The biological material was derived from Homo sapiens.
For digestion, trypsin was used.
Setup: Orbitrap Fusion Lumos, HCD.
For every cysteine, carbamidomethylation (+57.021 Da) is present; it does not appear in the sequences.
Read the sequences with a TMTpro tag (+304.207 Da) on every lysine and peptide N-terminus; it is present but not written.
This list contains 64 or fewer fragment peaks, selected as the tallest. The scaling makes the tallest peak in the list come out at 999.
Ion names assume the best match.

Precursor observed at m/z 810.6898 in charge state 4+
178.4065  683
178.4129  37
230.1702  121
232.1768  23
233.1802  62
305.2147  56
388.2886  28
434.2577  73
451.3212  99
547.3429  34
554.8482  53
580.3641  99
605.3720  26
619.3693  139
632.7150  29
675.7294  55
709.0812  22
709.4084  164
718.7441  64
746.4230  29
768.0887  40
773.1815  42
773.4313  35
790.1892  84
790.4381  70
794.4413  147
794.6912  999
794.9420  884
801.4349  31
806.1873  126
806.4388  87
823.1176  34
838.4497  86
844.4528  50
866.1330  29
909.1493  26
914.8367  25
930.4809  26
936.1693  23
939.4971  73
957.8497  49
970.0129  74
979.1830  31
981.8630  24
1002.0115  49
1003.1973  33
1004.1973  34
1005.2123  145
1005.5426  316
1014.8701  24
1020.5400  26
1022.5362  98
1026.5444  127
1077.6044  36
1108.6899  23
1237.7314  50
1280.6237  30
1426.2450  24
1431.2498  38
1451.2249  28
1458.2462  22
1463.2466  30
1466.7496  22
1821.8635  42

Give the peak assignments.
cleaved tag = 305.2147; b1 = 434.2577; y1 = 451.3212; b2 = 547.3429; b4^2+ = 554.8482; y2 = 580.3641; b5^2+ = 619.3693; b8^3+ = 632.7150; b9^3+ = 675.7294; y3 = 709.4084; b10^3+ = 718.7441; p-CH4SO^4+ = 794.6912; p-CH4SO^4+ isotope = 794.9420; b12^3+ = 801.4349; p-H2O^4+ = 806.1873; p-NH3^4+ = 806.4388; y4 = 838.4497; b13^3+ = 844.4528; b15^3+ = 930.4809; y15^3+ = 936.1693; y5 = 939.4971; y11-CH4SO^2+ = 970.0129; y11^2+ = 1002.0115; y6-CH4SO = 1022.5362; b10^2+ = 1077.6044; b4 = 1108.6899; b5 = 1237.7314; y8-CH4SO = 1280.6237

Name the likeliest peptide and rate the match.
EIKEEPKEEEM(+15.99)TEEEK
Est. probability: 99%

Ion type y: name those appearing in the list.
y1, y2, y3, y4, y5, y11 and y15.

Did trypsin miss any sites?
2; cleavage was missed after K3 and K7.

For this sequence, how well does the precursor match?
m/z calculated: 810.6891. Resulting error: +0.9 ppm.

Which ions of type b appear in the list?
b1, b2, b4, b5, b8, b9, b10, b12, b13 and b15.